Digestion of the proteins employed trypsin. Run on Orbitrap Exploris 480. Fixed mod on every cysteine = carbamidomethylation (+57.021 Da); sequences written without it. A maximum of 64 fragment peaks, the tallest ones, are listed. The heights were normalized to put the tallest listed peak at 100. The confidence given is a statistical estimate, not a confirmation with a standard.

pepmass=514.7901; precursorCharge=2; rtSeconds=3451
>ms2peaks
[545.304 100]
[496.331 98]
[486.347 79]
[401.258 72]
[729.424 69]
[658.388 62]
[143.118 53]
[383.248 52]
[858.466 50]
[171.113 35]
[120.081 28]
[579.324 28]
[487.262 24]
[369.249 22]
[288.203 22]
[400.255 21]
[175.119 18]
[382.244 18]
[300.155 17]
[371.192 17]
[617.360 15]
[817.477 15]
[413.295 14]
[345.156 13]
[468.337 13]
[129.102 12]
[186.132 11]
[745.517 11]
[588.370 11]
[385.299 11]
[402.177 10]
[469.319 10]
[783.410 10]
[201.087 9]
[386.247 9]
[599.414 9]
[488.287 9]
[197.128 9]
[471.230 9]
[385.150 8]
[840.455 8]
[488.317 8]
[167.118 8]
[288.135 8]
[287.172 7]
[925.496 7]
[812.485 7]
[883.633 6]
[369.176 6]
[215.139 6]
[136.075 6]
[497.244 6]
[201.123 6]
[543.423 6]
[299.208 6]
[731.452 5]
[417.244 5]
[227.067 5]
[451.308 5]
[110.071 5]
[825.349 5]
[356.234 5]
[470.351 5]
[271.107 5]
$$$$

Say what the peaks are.
143.118 is a2+, 171.113 is b2+, 175.119 is y1+, 288.203 is y2+, 300.155 is b3+, 371.192 is b4+, 417.244 is y3+, 488.287 is y4+, 545.304 is y5+, 658.388 is y6+, 729.424 is y7+, 840.455 is y8-H2O+, 858.466 is y8+

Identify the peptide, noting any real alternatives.
GLEALGAEIR 99%

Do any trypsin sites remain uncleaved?
Count: 0.

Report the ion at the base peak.
The signal at m/z 545.304 corresponds to y5+, namely the last 5 residues (GAEIR), charge 1+.

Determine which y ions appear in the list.
y1, y2, y3, y4, y5, y6, y7 and y8.